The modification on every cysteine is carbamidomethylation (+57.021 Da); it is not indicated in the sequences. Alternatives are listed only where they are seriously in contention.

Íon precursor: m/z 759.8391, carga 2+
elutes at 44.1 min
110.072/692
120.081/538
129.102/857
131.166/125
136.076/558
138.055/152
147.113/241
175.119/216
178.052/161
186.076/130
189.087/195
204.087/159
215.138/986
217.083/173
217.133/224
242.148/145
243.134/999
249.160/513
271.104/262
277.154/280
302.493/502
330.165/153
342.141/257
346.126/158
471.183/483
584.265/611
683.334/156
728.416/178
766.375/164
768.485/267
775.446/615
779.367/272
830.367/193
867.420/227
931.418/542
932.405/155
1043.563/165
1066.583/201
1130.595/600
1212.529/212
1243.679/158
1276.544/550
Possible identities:
* LESEETM(ox)VLEAHD, almost certain
Mods: oxidation on M7
Calculated monoisotopic mass: 1517.6556 Da
Backbone bonds with an ion: 9 of 12
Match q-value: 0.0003
Source protein: Complement C3 (C3, P01024)
Protein positions: 36-48
Organism: Homo sapiens
Peptide ends: one end was not made by the enzyme
Order taken from the database: L1-E2, H12-D13
Peaks accounted for: 243.134 -> b2, 215.138 -> a2, 110.072 -> imm H, 584.265 -> y5, 1276.544 -> y11, 931.418 -> y8, 471.183 -> y4, 271.104 -> y2, 342.141 -> y3, 867.420 -> y8-CH4SO, 1212.529 -> y11-CH4SO, 189.087 -> ES-CO internal, 830.367 -> y7, 217.083 -> ES internal, 766.375 -> y7-CH4SO, 346.126 -> ESE internal, 683.334 -> y6, 330.165 -> b3

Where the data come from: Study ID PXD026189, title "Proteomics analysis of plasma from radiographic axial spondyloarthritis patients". The analysed material came from Homo sapiens. Experimental condition: material: depleted plasma; treatment: adalimumab; clinical group: axial spondyloarthritis, non-responder. Peptides were generated by digestion with trypsin. Spectra from Q Exactive HF.